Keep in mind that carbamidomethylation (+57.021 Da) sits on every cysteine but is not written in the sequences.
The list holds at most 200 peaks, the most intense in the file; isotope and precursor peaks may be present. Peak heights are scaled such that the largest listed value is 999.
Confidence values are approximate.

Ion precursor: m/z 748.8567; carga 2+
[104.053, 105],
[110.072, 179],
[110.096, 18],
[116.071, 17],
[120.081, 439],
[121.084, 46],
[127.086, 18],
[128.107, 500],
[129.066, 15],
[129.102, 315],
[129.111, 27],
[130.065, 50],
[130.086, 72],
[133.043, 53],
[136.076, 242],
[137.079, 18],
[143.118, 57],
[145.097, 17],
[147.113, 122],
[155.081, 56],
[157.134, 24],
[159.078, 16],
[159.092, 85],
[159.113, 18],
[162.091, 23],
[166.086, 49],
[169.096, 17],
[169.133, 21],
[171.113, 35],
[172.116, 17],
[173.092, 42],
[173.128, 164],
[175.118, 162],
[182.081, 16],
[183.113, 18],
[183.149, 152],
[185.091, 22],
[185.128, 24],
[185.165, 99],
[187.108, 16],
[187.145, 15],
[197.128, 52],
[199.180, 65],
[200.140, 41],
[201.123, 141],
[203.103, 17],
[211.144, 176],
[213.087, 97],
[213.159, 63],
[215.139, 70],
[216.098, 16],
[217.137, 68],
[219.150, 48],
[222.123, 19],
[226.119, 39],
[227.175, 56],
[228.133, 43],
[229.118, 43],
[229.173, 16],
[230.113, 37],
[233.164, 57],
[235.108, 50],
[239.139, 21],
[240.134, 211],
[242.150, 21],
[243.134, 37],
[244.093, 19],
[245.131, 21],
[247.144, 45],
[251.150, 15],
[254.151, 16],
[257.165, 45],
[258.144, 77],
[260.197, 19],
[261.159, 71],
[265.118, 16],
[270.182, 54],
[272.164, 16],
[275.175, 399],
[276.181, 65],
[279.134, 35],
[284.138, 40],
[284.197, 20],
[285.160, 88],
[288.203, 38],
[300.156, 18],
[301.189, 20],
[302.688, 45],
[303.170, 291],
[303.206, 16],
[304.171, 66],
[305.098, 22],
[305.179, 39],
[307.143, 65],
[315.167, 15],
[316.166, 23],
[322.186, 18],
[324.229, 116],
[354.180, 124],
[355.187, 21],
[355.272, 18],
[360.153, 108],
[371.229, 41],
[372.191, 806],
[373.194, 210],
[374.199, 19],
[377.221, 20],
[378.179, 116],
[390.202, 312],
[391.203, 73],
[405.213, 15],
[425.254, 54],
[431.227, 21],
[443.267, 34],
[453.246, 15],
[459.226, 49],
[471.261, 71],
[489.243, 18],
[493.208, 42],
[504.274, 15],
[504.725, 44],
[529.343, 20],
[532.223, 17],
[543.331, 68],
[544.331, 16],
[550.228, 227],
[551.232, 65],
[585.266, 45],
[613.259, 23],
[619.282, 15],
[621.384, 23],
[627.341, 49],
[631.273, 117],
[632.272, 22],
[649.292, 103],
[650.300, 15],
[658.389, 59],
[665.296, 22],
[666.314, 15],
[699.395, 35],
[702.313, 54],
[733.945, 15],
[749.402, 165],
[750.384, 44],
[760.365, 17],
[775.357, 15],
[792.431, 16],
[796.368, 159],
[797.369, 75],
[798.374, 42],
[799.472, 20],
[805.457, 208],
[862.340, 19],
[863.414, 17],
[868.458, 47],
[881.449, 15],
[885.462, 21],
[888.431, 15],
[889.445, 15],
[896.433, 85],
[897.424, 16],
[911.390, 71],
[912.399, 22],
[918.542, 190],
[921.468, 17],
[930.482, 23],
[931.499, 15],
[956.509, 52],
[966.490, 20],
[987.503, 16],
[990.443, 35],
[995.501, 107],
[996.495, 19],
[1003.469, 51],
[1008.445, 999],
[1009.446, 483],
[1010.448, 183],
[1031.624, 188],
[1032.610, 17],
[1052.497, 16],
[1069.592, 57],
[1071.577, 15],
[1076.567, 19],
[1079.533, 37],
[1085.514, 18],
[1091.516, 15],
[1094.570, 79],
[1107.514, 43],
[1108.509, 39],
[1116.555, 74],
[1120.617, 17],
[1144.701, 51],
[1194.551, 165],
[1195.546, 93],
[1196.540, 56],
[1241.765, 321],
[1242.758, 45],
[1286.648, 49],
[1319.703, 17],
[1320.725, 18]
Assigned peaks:
  147.113 y1 +K
  307.143 y2 +C
  378.179 y3 +A
  493.208 y4 +D
  550.228 y5 +G
  649.292 y6 +V
  796.368 y7 +F
  911.390 y8 +D
  1008.445 y9 +P
  504.725 y9^2
  1107.514 y10 +V
  1194.551 y11 +S
  303.170 b2 +[Acetyl]-LF
  390.202 b3 +S
  129.102 y1-H2O
  130.086 y1-NH3
  532.223 y5-H2O
  990.443 y9-H2O
  285.160 b2-H2O
  372.191 b3-H2O
  471.261 b4-H2O
  128.107 a1
  275.175 a2
  159.113 internal SV-CO
  169.096 internal SV-H2O
  169.133 internal VP-CO
  185.091 internal PD-CO
  187.108 internal SV
  197.128 internal VP
  213.087 internal PD
  219.150 internal FV-CO
  235.108 internal FS
  244.093 internal GDA
  247.144 internal FV
  360.153 internal PDF
  431.227 internal FSVP
  459.226 internal VPDF
  631.273 internal PDFVGD
  120.081 imm(F)
  133.043 imm(C(cam))
  121.084 imm(F) isotope
  129.111 a1 isotope
  276.181 a2 isotope
  304.171 b2 isotope
  373.194 b3-H2O isotope
  374.199 b3-H2O 2nd isotope
  391.203 b3 isotope
  551.232 y5 isotope
  632.272 internal PDFVGD isotope
  650.300 y6 isotope
  797.369 y7 isotope
  798.374 y7 2nd isotope
  912.399 y8 isotope
  1009.446 y9 isotope
  1010.448 y9 2nd isotope
  1108.509 y10 isotope
  1195.546 y11 isotope
  1196.540 y11 2nd isotope
Assignment: [Acetyl]-LFSVPDFVGDACK 0.99
Elemental formula: C68H101N15O21S
Calculated monoisotopic mass: 1495.7017 Da
Explained intensity: 53%
Bonds covered: 11 of 12
Source protein: Major vault protein (MVP, Q14764)
Protein positions: 561-573
Taxon: Homo sapiens
Order not fixed by the main ion series: L1-F2

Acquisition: Sample organism: Homo sapiens. Peptides were produced with trypsin as the protease. Ion dissociation was performed by HCD.